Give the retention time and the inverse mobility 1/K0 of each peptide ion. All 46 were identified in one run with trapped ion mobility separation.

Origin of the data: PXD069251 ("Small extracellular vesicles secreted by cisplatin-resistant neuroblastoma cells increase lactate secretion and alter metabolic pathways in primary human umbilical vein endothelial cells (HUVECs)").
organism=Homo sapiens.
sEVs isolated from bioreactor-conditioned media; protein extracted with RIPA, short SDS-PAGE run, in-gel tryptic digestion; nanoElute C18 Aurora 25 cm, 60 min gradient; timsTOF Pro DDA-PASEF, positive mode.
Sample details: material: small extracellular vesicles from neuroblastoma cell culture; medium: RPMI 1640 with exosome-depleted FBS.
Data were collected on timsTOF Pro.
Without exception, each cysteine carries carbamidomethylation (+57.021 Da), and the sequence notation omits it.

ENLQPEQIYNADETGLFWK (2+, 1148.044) RT 46.3 min; 1/K0 = 1.244
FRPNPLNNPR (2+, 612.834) RT 14.6 min; 1/K0 = 0.930
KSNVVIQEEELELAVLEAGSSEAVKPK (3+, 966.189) RT 46.5 min; 1/K0 = 1.198
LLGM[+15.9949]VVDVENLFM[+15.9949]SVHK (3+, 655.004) RT 48.4 min; 1/K0 = 0.899
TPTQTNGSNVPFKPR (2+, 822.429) RT 15.5 min; 1/K0 = 1.080
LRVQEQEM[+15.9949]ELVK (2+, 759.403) RT 18.8 min; 1/K0 = 1.069
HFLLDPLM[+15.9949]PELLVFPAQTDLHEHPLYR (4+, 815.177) RT 51.7 min; 1/K0 = 1.058
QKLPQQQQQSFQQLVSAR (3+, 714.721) RT 26.2 min; 1/K0 = 0.899
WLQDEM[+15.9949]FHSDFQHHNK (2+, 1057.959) RT 20.2 min; 1/K0 = 1.196
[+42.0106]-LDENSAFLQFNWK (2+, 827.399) RT 51.2 min; 1/K0 = 1.063
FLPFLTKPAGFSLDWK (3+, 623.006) RT 51.8 min; 1/K0 = 0.831
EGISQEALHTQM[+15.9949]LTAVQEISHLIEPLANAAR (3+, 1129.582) RT 55.6 min; 1/K0 = 1.283
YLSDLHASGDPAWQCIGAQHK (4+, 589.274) RT 28.5 min; 1/K0 = 0.889
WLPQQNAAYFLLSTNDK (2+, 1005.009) RT 46.9 min; 1/K0 = 1.187
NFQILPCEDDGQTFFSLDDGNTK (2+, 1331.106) RT 50.2 min; 1/K0 = 1.324
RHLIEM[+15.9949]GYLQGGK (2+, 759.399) RT 14.9 min; 1/K0 = 1.030
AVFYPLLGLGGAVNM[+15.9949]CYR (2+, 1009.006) RT 51.2 min; 1/K0 = 1.307
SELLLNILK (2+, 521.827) RT 45.3 min; 1/K0 = 0.863
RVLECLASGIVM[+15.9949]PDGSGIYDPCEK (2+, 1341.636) RT 38.1 min; 1/K0 = 1.296
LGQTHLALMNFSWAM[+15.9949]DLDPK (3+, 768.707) RT 48.7 min; 1/K0 = 0.915
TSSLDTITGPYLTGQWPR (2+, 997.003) RT 45.0 min; 1/K0 = 1.161
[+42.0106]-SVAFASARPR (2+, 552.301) RT 22.3 min; 1/K0 = 0.919
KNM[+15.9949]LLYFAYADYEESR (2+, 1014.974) RT 37.9 min; 1/K0 = 1.162
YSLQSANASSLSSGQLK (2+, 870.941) RT 27.0 min; 1/K0 = 1.101
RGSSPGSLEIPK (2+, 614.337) RT 16.8 min; 1/K0 = 0.919
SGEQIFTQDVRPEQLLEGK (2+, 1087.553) RT 38.4 min; 1/K0 = 1.240
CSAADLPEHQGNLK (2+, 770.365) RT 14.3 min; 1/K0 = 1.026
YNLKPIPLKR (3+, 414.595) RT 18.5 min; 1/K0 = 0.789
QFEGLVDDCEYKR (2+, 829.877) RT 23.5 min; 1/K0 = 1.118
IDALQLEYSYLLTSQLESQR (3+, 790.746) RT 54.0 min; 1/K0 = 1.006
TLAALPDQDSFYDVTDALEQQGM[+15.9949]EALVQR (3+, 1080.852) RT 55.5 min; 1/K0 = 1.108
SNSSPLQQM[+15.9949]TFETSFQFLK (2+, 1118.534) RT 46.6 min; 1/K0 = 1.209
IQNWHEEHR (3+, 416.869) RT 8.0 min; 1/K0 = 0.716
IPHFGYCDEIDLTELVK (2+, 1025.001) RT 46.3 min; 1/K0 = 1.207
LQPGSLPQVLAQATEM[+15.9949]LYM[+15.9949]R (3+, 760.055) RT 55.9 min; 1/K0 = 1.002
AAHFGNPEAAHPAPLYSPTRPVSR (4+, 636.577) RT 20.3 min; 1/K0 = 0.949
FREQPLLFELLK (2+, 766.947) RT 47.6 min; 1/K0 = 1.039
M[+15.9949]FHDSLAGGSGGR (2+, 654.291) RT 11.8 min; 1/K0 = 0.931
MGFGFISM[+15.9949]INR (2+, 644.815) RT 41.3 min; 1/K0 = 0.942
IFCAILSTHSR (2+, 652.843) RT 25.0 min; 1/K0 = 0.991
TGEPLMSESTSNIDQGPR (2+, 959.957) RT 25.9 min; 1/K0 = 1.121
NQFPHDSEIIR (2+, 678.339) RT 19.8 min; 1/K0 = 0.962
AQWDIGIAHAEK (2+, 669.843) RT 24.9 min; 1/K0 = 0.996
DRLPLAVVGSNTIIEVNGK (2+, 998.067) RT 40.7 min; 1/K0 = 1.185
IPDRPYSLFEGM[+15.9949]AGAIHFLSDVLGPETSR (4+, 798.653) RT 54.1 min; 1/K0 = 1.042
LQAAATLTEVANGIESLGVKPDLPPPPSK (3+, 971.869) RT 52.3 min; 1/K0 = 1.155